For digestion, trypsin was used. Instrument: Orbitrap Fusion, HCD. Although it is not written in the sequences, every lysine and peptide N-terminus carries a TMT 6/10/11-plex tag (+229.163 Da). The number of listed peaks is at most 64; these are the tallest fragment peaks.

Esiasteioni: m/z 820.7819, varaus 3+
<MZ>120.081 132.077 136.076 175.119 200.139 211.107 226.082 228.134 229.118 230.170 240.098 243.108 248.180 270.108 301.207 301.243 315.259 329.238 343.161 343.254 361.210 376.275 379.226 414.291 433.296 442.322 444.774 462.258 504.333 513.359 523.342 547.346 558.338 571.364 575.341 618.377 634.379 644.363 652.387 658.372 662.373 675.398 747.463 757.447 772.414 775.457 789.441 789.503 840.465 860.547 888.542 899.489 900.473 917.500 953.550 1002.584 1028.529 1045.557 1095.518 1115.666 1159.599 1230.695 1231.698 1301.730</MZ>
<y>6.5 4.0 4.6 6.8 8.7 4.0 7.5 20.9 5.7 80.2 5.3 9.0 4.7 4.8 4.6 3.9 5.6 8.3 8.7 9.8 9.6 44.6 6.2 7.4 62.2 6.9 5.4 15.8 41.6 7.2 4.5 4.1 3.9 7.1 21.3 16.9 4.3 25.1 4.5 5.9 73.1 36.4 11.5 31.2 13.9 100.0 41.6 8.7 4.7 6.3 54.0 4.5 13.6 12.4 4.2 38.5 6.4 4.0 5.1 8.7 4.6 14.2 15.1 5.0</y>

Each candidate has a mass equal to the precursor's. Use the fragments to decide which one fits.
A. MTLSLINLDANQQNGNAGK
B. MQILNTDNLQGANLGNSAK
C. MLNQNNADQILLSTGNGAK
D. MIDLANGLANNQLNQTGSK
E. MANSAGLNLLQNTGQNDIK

MTLSLINLDANQQNGNAGK, choice A. Matching b and y ions: 19 for A, 5 for B, 5 for C, 2 for D and 2 for E.

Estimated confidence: confident, 99%
Labelled peaks:
mz,ion
200.139,int(IN-28)
228.134,int(IN)
229.118,int(LD)
230.170,tag ion
243.108,int(NQ)
343.161,int(NLD)
361.210,b1
376.275,y1
433.296,y2
462.258,b2
504.333,y3
547.346,a3
575.341,b3
618.377,y4
634.379,a4
644.363,b4-18
658.372,y5-17
662.373,b4
675.398,y5
747.463,a5
757.447,b5-18
772.414,y6-17
775.457,b5
789.441,y6
860.547,a6
888.542,b6
900.473,y7-17
917.500,y7
1002.584,b7
1028.529,y8-17
1045.557,y8
1115.666,b8
1159.599,y9
1230.695,b9
1231.698,b9 13C
1301.730,b10